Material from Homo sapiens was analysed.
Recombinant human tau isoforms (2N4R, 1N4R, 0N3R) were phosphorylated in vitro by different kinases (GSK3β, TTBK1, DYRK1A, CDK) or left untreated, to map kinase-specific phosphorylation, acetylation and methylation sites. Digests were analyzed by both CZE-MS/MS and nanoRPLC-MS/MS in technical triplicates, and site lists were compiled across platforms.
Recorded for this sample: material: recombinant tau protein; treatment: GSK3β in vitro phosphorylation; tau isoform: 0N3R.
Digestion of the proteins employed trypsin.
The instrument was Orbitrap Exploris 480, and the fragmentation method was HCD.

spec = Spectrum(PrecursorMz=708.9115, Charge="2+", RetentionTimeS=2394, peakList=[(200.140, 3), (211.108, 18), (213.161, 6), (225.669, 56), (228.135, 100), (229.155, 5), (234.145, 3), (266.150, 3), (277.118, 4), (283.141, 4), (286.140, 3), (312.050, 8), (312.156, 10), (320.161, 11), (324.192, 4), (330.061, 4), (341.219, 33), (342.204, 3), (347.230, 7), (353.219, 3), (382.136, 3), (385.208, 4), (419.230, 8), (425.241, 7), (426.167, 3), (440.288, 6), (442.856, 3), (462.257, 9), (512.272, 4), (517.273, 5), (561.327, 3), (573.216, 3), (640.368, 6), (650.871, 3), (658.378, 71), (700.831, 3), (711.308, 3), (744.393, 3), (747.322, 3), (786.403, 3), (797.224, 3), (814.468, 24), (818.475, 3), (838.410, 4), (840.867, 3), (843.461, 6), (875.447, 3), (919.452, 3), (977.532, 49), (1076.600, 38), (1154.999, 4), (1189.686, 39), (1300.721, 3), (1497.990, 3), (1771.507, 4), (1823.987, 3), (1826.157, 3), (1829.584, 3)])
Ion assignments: 234.145 is y2, 347.230 is y3, 462.257 is y4, 561.327 is y5, 658.378 is y6, 814.468 is y7, 977.532 is y8, 1076.600 is y9, 1189.686 is y10, 228.135 is b2, 341.219 is b3, 440.288 is b4, 640.368 is y6-18, 1300.721 is y11-17, 211.108 is b2-17, 324.192 is b3-17, 200.140 is a2, 213.161 is int. IV, 312.156 is int. PVD, 320.161 is int. YK[Formyl], 353.219 is int. K[Formyl]PV, 419.230 is int. VYK[Formyl], 425.241 is int. PVDL, 512.272 is int. PVDLS
Assignment: VQIVYK[Formyl]PVDLSK
Probability correct: 90%
PTMs: formylation on K6; Backbone bonds with an ion: 9 of 11; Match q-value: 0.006; Protein: Microtubule-associated protein tau (MAPT, P10636); Location: 623-634; Precursor neutral mass: 1415.808 Da; Residues the ladder does not order: V1-Q2, S11-K12